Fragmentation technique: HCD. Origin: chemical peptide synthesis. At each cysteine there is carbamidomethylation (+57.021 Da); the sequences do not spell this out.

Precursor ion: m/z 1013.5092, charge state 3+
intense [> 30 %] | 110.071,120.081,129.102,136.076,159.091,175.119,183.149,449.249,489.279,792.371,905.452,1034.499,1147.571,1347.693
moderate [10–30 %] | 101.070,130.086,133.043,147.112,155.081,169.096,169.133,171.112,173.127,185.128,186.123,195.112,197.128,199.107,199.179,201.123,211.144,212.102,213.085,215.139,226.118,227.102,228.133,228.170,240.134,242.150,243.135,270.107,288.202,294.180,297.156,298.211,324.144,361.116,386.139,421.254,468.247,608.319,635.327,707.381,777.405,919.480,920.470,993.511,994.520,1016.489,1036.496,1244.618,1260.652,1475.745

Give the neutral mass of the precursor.
It comes to 3037.506 Da, via (m/z − 1.00728) × 3.

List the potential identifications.
#1 TPLHWAAAAGKAECVQSLLELGMDSNLR: 99%

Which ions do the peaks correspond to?
101.070 imm Q | 110.071 imm H | 133.043 imm C(cam) | 159.091 imm W | 171.112 a2 | 173.127 internal SL-CO | 175.119 y1 | 183.149 internal PL-CO | 186.123 internal GK | 199.107 b2 | 201.123 internal SL | 211.144 internal PL | 215.139 internal LE-CO | 228.133 internal VQ | 243.135 internal LE | 288.202 y2 | 294.180 b3-H2O | 324.144 internal HW | 361.116 internal AEC | 421.254 a4 | 449.249 b4 | 489.279 y4 | 635.327 b5 | 777.405 b7 | 792.371 y7 | 905.452 y8 | 919.480 b9 | 994.520 b19-NH3 2+ | 1016.489 y9-H2O | 1034.499 y9 | 1147.571 y10 | 1260.652 y11 | 1347.693 y12 | 1475.745 y13

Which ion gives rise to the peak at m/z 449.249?
Peak m/z 449.249 -> b4: the first 4 residues (TPLH), charge 1+.

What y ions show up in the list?
y1, y2, y4, y7, y8, y9, y10, y11, y12 and y13.